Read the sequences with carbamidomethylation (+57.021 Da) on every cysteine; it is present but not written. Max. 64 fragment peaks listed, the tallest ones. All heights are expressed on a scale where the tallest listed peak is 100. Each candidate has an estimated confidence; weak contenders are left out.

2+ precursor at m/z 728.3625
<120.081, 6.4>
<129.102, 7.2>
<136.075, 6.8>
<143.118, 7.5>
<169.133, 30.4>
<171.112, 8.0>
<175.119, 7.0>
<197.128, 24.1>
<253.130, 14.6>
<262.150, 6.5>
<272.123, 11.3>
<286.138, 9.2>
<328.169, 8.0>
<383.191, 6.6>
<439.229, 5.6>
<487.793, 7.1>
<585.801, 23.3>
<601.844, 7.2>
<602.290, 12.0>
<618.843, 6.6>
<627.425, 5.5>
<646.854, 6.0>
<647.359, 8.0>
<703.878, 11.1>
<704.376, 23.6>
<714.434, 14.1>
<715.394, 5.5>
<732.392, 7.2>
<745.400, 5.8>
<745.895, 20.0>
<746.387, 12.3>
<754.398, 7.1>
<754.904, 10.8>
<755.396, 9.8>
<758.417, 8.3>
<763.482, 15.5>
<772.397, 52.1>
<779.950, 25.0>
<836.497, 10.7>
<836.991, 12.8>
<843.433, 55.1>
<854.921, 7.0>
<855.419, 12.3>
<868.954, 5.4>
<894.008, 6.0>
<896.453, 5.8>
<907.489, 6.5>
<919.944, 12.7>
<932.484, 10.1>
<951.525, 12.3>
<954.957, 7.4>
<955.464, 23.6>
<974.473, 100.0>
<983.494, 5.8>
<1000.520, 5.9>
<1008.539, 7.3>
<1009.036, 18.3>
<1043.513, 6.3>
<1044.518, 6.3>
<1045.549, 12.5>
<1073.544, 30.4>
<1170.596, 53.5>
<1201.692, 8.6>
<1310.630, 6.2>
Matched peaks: 175.119 -> y1, 439.229 -> y3, 602.290 -> y4, 772.397 -> y6, 843.433 -> y7, 974.473 -> y8, 1073.544 -> y9, 1170.596 -> y10, 585.801 -> y10 2+, 286.138 -> b3, 383.191 -> b4, 143.118 -> int. GL-CO, 169.133 -> int. PV-CO, 171.112 -> int. GL, 197.128 -> int. PV, 328.169 -> int. PVM, 136.075 -> imm(Y)
Putative peptide: GDLPVMAGLYYTR
Estimated probability: 90%
Also possible: none
Mods: none
Share of listed intensity explained: 48%
Bond coverage: 8 of 12
Neutral mass: 1454.710 Da

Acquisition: Proteins were proteolysed with trypsin. Fragment spectra were generated by HCD and measured on LTQ Orbitrap Elite.